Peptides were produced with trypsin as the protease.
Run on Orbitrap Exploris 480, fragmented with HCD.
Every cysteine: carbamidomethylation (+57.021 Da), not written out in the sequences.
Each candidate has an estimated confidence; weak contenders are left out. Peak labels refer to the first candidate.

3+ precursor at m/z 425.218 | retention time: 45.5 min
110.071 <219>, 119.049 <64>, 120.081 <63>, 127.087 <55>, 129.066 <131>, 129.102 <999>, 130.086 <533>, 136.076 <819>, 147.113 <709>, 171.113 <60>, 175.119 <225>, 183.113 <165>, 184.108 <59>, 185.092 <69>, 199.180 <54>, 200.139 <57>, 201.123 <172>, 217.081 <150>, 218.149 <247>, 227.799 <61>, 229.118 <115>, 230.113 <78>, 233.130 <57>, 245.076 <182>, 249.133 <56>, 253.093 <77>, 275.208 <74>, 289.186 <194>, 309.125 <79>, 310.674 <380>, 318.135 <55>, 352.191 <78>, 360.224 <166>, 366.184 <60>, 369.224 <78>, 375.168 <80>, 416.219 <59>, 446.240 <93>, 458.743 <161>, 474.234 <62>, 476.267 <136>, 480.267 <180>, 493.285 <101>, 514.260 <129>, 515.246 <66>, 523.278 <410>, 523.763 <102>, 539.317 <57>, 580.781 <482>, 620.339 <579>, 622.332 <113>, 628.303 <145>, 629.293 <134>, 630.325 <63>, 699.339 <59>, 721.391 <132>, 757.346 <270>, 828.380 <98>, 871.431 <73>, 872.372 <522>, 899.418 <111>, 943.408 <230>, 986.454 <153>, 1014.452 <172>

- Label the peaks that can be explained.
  {"147.113": "y1 +K", "218.149": "y2 +A", "289.186": "y3 +A", "458.743": "y8++", "580.781": "y10++ +DE", "229.118": "b2 +LD", "129.102": "y1-H2O", "130.086": "y1-NH3", "200.139": "y2-H2O", "514.260": "y5-H2O", "515.246": "y5-NH3", "629.293": "y6-H2O", "201.123": "a2"}

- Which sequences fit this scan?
  LDELRDQDAAK
Confidence: 99%
Alternative assignments: none in contention
Probably mixed in: GATPYGGVK (2+, m/z 425.23): b2 129.066, b3 230.113, y4 360.224, y6 620.339, y7 721.391